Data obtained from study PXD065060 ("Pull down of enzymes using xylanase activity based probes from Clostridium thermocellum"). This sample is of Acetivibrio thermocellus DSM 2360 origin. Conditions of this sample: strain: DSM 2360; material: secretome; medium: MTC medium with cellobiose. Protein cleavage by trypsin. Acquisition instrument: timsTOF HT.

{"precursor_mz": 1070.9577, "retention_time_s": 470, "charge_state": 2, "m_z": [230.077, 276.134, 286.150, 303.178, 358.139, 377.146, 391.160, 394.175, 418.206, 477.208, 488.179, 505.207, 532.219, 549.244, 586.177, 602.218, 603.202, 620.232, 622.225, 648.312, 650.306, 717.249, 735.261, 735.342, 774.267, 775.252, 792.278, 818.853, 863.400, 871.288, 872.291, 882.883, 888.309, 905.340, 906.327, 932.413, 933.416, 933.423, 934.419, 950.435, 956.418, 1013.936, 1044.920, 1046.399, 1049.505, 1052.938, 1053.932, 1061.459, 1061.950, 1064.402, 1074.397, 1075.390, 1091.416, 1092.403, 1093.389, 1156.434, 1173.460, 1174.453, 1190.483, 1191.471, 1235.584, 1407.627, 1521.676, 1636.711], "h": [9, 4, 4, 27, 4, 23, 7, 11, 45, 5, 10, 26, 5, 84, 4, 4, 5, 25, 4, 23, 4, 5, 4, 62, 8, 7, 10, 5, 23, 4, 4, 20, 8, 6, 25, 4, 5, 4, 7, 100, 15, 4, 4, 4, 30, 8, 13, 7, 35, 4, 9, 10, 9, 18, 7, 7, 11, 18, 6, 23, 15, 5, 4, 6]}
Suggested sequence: DNFQDN[+0.9840]GNWVSQSVMDQR, moderate
Assigned peaks:
* 950.435 = y8
* 549.244 = y4
* 735.342 = y6
* 418.206 = y3
* 1061.950 = parent-H2O²⁺
* 1049.505 = y9
* 303.178 = y2
* 505.207 = b4
* 906.327 = b8
* 620.232 = b5
* 377.146 = b3
* 1191.471 = b10
* 648.312 = y5
* 863.400 = y7
* 882.883 = y15²⁺
* 1174.453 = b10-NH3
* 1092.403 = b9
* 1235.584 = y10
* 956.418 = y16²⁺
* 1173.460 = b10-H2O
* 1075.390 = b9-NH3
* 792.278 = b7
* 488.179 = b4-NH3
* 230.077 = b2
* 1074.397 = b9-H2O
* 774.267 = b7-H2O
* 888.309 = b8-H2O
* 391.160 = int(FQD)
* 775.252 = b7-NH3
* 1636.711 = y14
* 477.208 = a4
* 717.249 = b6-H2O
* 933.416 = y8-NH3
* 818.853 = y14²⁺
* 532.219 = y4-NH3
* 603.202 = b5-NH3
* 1064.402 = a9
* 933.423 = y8-H2O iso1
* 602.218 = b5-H2O
* 932.413 = y8-H2O
* 286.150 = y2-NH3
* 1521.676 = y13
* 276.134 = int(FQ)
* 735.261 = b6